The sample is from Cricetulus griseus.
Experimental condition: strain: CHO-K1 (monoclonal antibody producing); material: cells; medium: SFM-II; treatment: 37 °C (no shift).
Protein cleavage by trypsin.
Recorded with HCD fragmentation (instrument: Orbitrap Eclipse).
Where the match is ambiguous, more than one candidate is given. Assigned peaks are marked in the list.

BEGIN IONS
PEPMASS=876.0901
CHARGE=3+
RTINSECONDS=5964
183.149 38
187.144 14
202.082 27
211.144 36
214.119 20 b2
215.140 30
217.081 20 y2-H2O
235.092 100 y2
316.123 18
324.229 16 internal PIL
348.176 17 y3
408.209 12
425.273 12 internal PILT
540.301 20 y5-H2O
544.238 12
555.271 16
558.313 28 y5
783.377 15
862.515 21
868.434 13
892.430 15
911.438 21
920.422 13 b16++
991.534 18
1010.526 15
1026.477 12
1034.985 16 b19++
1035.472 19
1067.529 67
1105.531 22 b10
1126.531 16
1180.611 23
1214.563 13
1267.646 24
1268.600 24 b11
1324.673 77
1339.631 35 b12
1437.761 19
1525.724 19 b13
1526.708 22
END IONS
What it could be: {"VNPSQTHNNLYAWGQETGAPILTD": "fairly high, 90%"}
Modified residues: none | Monoisotopic mass: 2625.2459 Da | Precursor mass error: +1.0 ppm | Matched intensity: 37% | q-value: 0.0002 | Order taken from the database: V1-N2, P3-L10, G14-E16, T17-A19, P20-I21, T23-D24